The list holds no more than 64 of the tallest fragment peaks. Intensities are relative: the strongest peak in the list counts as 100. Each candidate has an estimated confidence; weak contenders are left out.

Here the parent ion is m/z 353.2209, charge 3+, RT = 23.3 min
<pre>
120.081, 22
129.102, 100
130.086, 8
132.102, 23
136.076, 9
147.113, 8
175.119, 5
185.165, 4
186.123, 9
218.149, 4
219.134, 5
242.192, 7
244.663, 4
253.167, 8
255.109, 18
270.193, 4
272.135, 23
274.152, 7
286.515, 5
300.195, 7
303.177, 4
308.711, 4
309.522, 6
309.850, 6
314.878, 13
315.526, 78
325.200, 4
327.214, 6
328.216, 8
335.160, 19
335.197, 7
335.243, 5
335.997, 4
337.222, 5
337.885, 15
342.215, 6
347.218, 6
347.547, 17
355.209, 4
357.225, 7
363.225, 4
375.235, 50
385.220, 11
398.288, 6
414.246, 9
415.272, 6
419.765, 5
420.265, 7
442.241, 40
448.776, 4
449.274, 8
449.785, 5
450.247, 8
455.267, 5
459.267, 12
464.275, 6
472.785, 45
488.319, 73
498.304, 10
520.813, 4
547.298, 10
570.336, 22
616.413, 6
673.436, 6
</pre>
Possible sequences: {"DRLGKIRSL": "very high, 99%"}
Mods: none | Chemical formula: C45H84N16O13 | Monoisotopic mass: 1056.6404 Da | Mass error: +0.5 ppm | Cleavages seen: 8 of 8 | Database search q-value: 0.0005 | Stretches of unproven order: none
Peaks accounted for: 132.102 is y1 | 186.123 is int. GK | 219.134 is y2 | 244.663 is y4^2 | 255.109 is b2-NH3 | 270.193 is int. RL | 272.135 is b2 | 300.195 is y5-NH3^2 | 308.711 is y5^2 | 314.878 is y8^3 | 327.214 is int. RLG | 328.216 is y6-H2O^2 | 337.222 is y6^2 | 342.215 is b6^2 | 347.218 is parent-H2O^3 | 347.547 is parent-NH3^3 | 357.225 is a3 | 375.235 is y3 | 385.220 is b3 | 398.288 is int. KIR | 414.246 is a4 | 420.265 is b7^2 | 442.241 is b4 | 455.267 is b8-NH3^2 | 488.319 is y4 | 570.336 is b5 | 616.413 is y5 | 673.436 is y6

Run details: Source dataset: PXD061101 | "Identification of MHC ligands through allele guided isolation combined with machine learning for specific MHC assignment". Organism: Homo sapiens. Sample conditions: strain: LP-1; material: cell line MHC class I immunopeptides; extract: 35% acetonitrile C18 elution. Proteolytic digestion was not part of the sample preparation. Acquired on Q Exactive with HCD.